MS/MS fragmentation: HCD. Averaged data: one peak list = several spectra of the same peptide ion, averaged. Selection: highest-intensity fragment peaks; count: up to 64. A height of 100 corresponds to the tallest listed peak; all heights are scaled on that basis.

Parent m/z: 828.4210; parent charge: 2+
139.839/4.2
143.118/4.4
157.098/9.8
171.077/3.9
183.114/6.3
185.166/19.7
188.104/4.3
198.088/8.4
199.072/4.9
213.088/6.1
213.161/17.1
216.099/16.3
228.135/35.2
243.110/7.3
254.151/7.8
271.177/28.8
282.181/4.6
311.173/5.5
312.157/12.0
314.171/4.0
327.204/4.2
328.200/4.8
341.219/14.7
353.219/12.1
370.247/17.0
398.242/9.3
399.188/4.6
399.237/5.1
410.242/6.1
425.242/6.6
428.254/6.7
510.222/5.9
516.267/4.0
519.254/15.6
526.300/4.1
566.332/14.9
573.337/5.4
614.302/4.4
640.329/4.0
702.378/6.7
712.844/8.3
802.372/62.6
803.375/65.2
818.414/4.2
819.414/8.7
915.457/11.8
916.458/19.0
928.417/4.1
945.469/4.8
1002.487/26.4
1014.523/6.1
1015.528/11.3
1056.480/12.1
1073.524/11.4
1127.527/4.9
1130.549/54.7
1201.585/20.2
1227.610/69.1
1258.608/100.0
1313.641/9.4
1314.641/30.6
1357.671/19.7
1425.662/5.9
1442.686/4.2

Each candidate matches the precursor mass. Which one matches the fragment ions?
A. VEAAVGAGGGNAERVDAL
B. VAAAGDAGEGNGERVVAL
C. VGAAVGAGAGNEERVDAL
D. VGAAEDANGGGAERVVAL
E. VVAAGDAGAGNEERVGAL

Answer C: VGAAVGAGAGNEERVDAL. A count of matched b and y ions gives 2 for A, 0 for B, 13 for C, 4 for D and 4 for E.

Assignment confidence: almost certain
Interpreted peaks:
1258.608  y13
1130.549  y11
228.135  b3
1002.487  y9
1201.585  y12
1357.671  y14
370.247  a5
1073.524  y10
157.098  b2
398.242  b5
819.414  precursor-H2O²⁺
243.110  int. AGN
702.378  y6
573.337  y5
945.469  y8
526.300  b7